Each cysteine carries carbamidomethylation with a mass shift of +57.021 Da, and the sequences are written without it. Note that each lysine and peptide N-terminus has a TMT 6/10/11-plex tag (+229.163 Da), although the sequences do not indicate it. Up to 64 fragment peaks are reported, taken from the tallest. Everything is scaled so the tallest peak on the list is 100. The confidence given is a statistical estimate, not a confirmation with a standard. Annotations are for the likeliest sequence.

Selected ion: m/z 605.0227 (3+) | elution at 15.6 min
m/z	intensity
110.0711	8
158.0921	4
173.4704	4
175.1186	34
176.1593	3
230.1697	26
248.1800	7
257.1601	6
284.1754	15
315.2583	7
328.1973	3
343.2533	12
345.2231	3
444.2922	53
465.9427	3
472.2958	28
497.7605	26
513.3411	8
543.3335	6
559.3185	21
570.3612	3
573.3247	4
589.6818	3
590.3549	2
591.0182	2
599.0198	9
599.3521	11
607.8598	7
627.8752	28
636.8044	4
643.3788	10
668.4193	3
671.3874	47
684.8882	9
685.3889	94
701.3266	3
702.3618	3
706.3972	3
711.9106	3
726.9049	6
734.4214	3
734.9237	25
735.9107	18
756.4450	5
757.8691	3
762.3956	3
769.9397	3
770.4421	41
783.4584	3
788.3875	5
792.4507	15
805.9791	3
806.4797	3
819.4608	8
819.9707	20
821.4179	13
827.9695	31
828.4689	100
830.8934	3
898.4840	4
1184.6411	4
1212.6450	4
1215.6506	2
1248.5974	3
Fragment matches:
175.12 → y1
345.22 → y3
444.29 → y4
559.32 → y5
788.39 → y7
573.32 → y8^2
671.39 → y10^2
735.91 → y11^2
343.25 → b1
472.30 → b2
668.42 → b4
513.34 → b5^2
570.36 → b6^2
627.88 → b7^2
685.39 → b8^2
734.92 → b9^2
770.44 → b10^2
819.97 → b11^2
158.09 → y1-17
257.16 → y2-17
328.20 → y3-17
726.90 → y11-18^2
315.26 → a1
599.02 → prec-18^3
599.35 → prec-17^3
702.36 → internal KNDD
783.46 → internal PVKND
898.48 → internal PVKNDD
230.17 → tag ion
Peptide call: LEPVKNDDVAVR
Assignment confidence: firm, 99%
Mods: only the fixed ones
Monoisotopic mass: 1812.0511 Da
Precursor mass error: -2.7 ppm
Matched intensity: 62%
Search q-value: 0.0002
Organism: Chaetomium thermophilum
Residues whose order the peaks leave open: P3-V4

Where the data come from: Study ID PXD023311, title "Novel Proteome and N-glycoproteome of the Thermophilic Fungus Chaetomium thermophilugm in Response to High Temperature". Species sampled: Thermochaetoides thermophila. Proteolysis was carried out with trypsin. Instrument: Q Exactive Plus, HCD.